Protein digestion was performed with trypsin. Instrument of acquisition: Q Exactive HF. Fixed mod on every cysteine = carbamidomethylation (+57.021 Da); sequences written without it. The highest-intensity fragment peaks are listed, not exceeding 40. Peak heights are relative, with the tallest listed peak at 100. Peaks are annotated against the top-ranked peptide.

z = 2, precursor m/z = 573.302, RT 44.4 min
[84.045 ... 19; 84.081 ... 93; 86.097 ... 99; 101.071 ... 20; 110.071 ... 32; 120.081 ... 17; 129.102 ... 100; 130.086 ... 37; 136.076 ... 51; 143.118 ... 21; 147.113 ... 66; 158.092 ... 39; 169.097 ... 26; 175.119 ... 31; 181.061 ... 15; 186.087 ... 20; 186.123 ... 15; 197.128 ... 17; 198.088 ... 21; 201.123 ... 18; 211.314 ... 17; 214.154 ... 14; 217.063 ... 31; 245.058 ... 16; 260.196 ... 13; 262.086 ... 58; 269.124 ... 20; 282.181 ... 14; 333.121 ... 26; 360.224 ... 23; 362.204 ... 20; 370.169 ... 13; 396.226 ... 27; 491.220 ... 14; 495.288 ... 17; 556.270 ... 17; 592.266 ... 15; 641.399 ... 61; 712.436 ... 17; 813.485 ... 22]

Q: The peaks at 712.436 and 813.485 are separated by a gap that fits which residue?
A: Here the gap is 101.049, a match for threonine (T) with its residue mass of 101.048.

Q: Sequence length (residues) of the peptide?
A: A total of 11 residues.

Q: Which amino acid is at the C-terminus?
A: K, lysine.

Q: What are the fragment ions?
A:
| m/z | ion |
|---|---|
| 147.113 | y1 |
| 360.224 | y3 |
| 641.399 | y6 |
| 712.436 | y7 |
| 813.485 | y8 |
| 262.086 | b2 |
| 333.121 | b3 |
| 129.102 | y1-H2O |
| 130.086 | y1-NH3 |
| 198.088 | b2-CH4SO |
| 245.058 | b2-NH3 |
| 269.124 | b3-CH4SO |
| 370.169 | b4-CH4SO |
| 282.181 | internal-PAI |
| 396.226 | internal-PAIN |
| 495.288 | internal-PAINV |
| 84.081 | Imm-K-NH3 |
| 86.097 | Imm-L/I |

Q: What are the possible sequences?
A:
1) M[Oxidation]NATAPAINVK 0.99

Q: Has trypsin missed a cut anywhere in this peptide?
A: None.

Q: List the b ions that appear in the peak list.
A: b2 and b3.

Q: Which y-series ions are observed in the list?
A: y1, y3, y6, y7 and y8.